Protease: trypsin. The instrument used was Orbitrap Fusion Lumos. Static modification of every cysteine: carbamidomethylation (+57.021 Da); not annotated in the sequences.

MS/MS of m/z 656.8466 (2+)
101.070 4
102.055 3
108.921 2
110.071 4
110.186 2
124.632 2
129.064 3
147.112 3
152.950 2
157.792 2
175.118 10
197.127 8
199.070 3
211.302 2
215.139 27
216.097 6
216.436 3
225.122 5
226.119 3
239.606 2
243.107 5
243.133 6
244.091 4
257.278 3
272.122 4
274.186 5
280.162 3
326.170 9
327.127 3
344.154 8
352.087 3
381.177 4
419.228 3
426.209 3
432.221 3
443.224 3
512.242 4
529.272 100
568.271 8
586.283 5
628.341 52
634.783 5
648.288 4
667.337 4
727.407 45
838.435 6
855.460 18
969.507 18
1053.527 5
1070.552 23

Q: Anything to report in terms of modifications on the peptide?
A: Nope.

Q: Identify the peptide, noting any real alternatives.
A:
  EITNQVVPQER: almost certain, 99%

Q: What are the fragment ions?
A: 175.118 is y1, 432.221 is y3, 529.272 is y4, 628.341 is y5, 727.407 is y6, 855.460 is y7, 969.507 is y8, 1070.552 is y9, 243.133 is b2, 586.283 is b5, 512.242 is y4-NH3, 838.435 is y7-NH3, 419.228 is y7-H2O(2+), 1053.527 is y9-NH3, 225.122 is b2-H2O, 326.170 is b3-H2O, 568.271 is b5-H2O, 667.337 is b6-H2O, 102.055 is a1, 215.139 is a2, 197.127 is internal VP, 216.097 is internal TN, 226.119 is internal PQ, 243.107 is internal NQ, 344.154 is internal TNQ, 443.224 is internal TNQV, 101.070 is imm. Q

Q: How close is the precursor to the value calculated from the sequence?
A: m/z calculated: 656.8464. Resulting error: +0.3 ppm.

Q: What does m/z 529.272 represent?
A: Peak m/z 529.272 -> y4: the last 4 residues (PQER), charge 1+.

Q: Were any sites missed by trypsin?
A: None present.

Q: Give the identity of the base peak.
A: The signal at m/z 529.272 corresponds to y4, namely the last 4 residues (PQER), charge 1+.